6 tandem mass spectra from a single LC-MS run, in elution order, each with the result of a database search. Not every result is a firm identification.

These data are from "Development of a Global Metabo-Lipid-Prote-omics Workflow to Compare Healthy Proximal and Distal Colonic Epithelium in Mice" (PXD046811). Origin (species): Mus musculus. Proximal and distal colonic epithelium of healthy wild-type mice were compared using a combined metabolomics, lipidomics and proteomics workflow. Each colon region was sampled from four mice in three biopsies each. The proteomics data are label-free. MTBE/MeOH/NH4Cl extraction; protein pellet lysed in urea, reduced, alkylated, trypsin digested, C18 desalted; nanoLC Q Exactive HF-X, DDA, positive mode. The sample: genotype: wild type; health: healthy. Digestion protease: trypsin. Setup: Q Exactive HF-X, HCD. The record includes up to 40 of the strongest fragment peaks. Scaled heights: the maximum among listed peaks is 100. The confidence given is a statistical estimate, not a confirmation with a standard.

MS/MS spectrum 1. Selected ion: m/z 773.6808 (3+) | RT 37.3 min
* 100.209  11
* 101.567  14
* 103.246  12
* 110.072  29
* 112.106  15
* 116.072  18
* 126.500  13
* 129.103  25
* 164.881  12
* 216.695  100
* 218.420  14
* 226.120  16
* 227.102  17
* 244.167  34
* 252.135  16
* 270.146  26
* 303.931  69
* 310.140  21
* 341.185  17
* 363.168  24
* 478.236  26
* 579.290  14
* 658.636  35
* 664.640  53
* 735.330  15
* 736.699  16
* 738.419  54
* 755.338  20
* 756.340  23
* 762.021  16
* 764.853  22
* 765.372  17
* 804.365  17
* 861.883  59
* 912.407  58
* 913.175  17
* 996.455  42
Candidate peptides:
1. EPTPATN(deam)GC(cam)TGDANGHPQAPTPK 0.80
2. EPTPATNGC(cam)TGDAN(deam)GHPQAPTPK 0.05
Marked peaks (top candidate): 861.883: y17(2+); 912.407: y18(2+); 738.419: y7; 664.640: y20(3+); 996.455: y20(2+); 244.167: y2; 110.072: Imm-H; 478.236: b5-18; 270.146: internal TPA; 129.103: y1-18; 310.140: b3-18; 227.102: b2; 804.365: y16(2+); 252.135: internal TPA-18

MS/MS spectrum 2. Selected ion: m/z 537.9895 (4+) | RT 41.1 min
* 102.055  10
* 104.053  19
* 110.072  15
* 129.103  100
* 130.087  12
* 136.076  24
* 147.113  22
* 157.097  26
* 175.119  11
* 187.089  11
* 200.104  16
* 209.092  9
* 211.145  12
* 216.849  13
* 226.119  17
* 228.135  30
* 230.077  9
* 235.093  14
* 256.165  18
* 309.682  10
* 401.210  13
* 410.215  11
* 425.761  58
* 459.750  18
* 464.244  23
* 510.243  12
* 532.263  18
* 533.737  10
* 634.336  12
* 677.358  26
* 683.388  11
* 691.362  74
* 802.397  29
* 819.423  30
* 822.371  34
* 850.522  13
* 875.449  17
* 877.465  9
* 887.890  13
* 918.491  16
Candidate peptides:
1. DKMMN(deam)GSHYSYSESRVEK 0.80
Marked peaks: 129.103: y1-18; 822.371: y14(2+); 136.076: Imm-Y; 147.113: y1; 104.053: Imm-M; 226.119: b2-18; 110.072: Imm-H; 887.890: y15(2+); 130.087: y1-17; 510.243: y13(3+); 533.737: precursor-17(4+); 102.055: Imm-E; 309.682: y5(2+)

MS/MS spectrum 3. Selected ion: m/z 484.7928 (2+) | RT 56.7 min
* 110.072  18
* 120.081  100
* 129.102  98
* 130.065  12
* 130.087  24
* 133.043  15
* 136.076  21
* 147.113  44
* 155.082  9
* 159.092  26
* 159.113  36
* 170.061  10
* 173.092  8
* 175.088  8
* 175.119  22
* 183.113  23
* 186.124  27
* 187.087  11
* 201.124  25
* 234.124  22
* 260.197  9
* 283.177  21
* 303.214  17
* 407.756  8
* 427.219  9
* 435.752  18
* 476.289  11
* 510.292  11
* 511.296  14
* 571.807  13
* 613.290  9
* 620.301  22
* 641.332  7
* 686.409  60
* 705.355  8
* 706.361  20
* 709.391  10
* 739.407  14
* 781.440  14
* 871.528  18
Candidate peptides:
1. PGKPESILK 0.99
Marked peaks: 129.102: y1-18; 686.409: y6; 147.113: y1; 130.087: y1-17; 283.177: b3; 871.528: y8; 709.391: b7; 260.197: y2; 155.082: b2; 427.219: internal PESI; 407.756: y7(2+)

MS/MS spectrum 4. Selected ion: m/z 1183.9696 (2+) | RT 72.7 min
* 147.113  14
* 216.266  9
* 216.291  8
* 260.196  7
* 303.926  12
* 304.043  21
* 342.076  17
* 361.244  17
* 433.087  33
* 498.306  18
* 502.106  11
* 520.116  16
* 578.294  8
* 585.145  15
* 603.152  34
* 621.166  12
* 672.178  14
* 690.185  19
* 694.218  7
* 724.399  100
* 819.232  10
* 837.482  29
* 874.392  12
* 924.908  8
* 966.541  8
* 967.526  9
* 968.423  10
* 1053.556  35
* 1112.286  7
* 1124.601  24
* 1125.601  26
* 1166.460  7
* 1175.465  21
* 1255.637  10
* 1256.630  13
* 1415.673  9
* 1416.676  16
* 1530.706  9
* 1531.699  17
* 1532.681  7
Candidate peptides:
1. C(pyrocam)C(cam)ESTSEDC(cam)MASELPEHTIK 0.90
Marked peaks: 724.399: y6; 1053.556: y9; 603.152: b5-18; 433.087: b3; 837.482: y7; 1125.601: y10+i; 1124.601: y10; 304.043: b2; 1175.465: precursor-17(2+); 690.185: b6-18; 498.306: y4; 361.244: y3; 520.116: b4; 147.113: y1; 1256.630: y11+i; 621.166: b5; 502.106: b4-18; 1255.637: y11; 819.232: b7-18; 1415.673: y12; 1530.706: y13; 966.541: y8; 578.294: internal PEHTI; 260.196: y2; 1112.286: b9

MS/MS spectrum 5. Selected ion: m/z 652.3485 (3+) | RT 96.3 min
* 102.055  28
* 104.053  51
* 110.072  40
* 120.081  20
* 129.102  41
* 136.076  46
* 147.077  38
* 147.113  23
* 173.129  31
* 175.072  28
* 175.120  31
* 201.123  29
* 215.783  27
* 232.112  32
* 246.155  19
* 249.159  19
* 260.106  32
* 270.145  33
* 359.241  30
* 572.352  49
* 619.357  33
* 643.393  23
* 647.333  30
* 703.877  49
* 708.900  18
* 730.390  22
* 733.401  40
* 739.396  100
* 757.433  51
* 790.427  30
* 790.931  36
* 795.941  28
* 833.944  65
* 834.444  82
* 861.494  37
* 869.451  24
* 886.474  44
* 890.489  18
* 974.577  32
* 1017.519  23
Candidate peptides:
1. SSLSYDVEVIKNPFSIR isolated at M+1 0.99
Marked peaks: 834.444: y14(2+)+i; 833.944: y14(2+); 136.076: Imm-Y; 733.401: y6; 147.077: a2; 861.494: y7; 790.931: y13(2+)+i; 270.145: b3-18; 619.357: y5; 974.577: y8; 175.120: y1; 790.427: y13(2+); 175.072: b2; 102.055: Imm-E; 120.081: Imm-F; 708.900: y12(2+); 890.489: y15(2+)

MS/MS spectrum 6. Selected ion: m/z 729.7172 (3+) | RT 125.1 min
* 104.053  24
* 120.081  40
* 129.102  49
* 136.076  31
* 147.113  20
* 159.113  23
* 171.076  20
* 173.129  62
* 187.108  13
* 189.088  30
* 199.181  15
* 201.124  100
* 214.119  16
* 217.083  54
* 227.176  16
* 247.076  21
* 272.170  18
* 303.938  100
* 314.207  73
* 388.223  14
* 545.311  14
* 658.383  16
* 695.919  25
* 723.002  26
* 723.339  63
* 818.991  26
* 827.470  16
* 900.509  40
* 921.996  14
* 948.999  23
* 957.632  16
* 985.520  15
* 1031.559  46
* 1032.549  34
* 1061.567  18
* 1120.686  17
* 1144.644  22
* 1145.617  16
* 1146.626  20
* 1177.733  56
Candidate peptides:
1. TDSDMFVNVGYLTELLLKK isolated at M+1 0.90
Marked peaks: 1177.733: y10; 217.083: b2; 129.102: y1-18; 120.081: Imm-F; 136.076: Imm-Y; 189.088: a2; 818.991: y14(2+); 695.919: y12(2+); 104.053: Imm-M; 147.113: y1; 1120.686: y9; 957.632: y8; 985.520: y17(2+)